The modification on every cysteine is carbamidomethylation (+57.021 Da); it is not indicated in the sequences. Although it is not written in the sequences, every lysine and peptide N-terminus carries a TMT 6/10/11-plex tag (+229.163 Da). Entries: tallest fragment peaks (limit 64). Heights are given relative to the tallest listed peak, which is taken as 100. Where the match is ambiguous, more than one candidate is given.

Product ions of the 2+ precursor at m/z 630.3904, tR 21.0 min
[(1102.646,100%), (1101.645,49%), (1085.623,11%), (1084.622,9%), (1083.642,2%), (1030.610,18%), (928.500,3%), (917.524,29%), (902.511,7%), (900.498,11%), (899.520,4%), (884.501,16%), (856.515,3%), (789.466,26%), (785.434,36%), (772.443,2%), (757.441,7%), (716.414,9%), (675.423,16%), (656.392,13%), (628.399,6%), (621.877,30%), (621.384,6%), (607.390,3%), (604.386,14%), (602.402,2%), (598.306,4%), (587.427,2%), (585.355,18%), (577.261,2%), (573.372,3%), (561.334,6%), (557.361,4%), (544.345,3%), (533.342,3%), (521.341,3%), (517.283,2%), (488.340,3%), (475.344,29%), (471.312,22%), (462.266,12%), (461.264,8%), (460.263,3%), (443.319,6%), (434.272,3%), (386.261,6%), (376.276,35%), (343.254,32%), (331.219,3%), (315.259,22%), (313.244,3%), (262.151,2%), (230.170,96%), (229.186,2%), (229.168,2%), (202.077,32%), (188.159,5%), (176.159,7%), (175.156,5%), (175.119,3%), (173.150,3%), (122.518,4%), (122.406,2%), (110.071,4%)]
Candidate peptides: {"LQNAEVK": "99%"}
Modified residues: only the fixed ones
Calculated mass: 1258.7651 Da
Intensity explained: 57%
Cleavages seen: 6 of 6
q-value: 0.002
Protein match: DEAD/DEAH box helicase (EU348_10825, A0A411DMS4)
Position in protein: 63-69
Observed mass: 1258.766 Da
Order not fixed by the main ion series: none
Marked peaks:
* 376.276 = y1
* 475.344 = y2
* 604.386 = y3
* 675.423 = y4
* 789.466 = y5
* 917.524 = y6
* 343.254 = b1
* 471.312 = b2
* 585.355 = b3
* 656.392 = b4
* 785.434 = b5
* 884.501 = b6
* 772.443 = y5-NH3
* 899.520 = y6-H2O
* 900.498 = y6-NH3
* 315.259 = a1
* 443.319 = a2
* 557.361 = a3
* 628.399 = a4
* 757.441 = a5
* 621.384 = p-H2O 2+
* 621.877 = p-NH3 2+
* 230.170 = whole tag

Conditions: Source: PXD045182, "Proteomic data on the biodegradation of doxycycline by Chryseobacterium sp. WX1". This sample is of Chryseobacterium sp. P567 origin. Sample conditions: strain: WX1; material: cells; time: 24 h; medium: doxycycline degradation medium. The proteins had been digested by trypsin. Instrument = Orbitrap Exploris 480; fragmentation = HCD.